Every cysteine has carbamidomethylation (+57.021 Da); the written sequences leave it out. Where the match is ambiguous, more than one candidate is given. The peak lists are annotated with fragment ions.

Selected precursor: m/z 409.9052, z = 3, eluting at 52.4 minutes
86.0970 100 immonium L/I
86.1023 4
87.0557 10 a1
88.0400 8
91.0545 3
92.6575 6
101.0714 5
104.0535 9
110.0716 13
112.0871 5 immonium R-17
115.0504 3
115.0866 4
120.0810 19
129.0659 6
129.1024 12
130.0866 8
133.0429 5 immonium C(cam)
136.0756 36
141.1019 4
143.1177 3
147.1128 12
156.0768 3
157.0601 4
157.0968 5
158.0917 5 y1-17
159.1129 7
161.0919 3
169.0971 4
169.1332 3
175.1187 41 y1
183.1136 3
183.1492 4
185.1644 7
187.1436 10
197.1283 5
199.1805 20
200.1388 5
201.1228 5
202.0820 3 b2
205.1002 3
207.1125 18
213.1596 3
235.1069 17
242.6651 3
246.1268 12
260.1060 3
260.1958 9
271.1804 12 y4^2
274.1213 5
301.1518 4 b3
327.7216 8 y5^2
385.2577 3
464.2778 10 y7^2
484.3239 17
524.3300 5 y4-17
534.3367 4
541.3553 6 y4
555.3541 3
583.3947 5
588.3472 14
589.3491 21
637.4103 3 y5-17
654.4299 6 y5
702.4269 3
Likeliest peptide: NSVCIIPLRR
Confidence: 99%
Mods: only the fixed ones
Intensity explained: 36%
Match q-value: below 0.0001
Protein match: U3 small nucleolar RNA-interacting protein 2 (RRP9, O43818)
Neutral mass: 1226.694 Da

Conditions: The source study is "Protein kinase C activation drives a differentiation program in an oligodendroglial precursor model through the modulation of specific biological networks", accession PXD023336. In terms of species, the sample is from Homo sapiens. Experimental condition: strain: MO3.13 oligodendroglial cell line; material: cells; treatment: untreated control; medium: DMEM high glucose with 10% FBS. Protein cleavage by trypsin. These are HCD spectra acquired on Q Exactive.